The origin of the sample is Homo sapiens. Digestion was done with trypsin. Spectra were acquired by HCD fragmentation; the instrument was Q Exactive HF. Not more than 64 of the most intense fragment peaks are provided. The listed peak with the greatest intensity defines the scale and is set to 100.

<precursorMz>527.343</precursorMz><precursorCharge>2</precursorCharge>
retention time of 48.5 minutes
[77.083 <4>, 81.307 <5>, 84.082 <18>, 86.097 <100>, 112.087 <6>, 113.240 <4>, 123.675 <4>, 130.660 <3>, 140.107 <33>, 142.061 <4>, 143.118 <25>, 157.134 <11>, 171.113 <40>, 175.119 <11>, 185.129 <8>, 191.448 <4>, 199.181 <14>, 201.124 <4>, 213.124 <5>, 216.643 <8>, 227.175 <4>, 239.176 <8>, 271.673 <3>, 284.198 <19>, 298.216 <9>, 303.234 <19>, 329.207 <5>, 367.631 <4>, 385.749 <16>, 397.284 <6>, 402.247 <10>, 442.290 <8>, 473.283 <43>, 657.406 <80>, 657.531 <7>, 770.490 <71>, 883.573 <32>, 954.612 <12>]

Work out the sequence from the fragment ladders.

For the precursor at m/z 527.343 in charge state 2+, the neutral mass is 1052.671 Da.

Take water plus a proton (19.018) as the start and read the y series from the C-terminus:
y1 175.119: +156.101 = R
y3 402.247: +227.128 = tentatively A + R, or L/I + N, or Q + V, order unknown
y4 473.283: +71.036 = A
y 657.406: +184.123 = tentatively A + L/I, order unknown
y 770.490: +113.084 = L/I
y 883.573: +113.083 = L/I
y 954.612: +71.039 = A
Gap between the last y ion and the whole peptide (MH+): 99.07 = V

b series, N-terminal residue first, counted from a proton (1.007):
b2 171.113: +170.106 = tentatively A + V, or G + L/I, order unknown
b3 284.198: +113.085 = L/I
b4 397.284: +113.086 = L/I

So far the sequence reads VALL[gap 184.123]A[gap 227.128]R, with masses in place of the unread parts. L is written for L/I.

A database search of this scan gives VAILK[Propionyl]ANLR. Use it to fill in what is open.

The gap of 184.123 is K[Propionyl], calculated 184.121.
The gap of 227.128 is NL, calculated 227.127.
Total: 1052.671 Da calculated, 1052.671 Da from the precursor.

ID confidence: 0.90
Peak labels:
m/z 86.097: immonium L/I
m/z 112.087: immonium R-NH3
m/z 143.118: a2
m/z 157.134: int(AI-CO)
m/z 171.113: b2
m/z 175.119: y1
m/z 185.129: int(AI)
m/z 199.181: int(IL-CO)
m/z 227.175: int(IL)
m/z 284.198: b3
m/z 298.216: int(LK[Propionyl])
m/z 329.207: y5^2
m/z 385.749: y6^2
m/z 397.284: b4
m/z 402.247: y3
m/z 442.290: y7^2
m/z 473.283: y4
m/z 657.406: y5
m/z 770.490: y6
m/z 883.573: y7
m/z 954.612: y8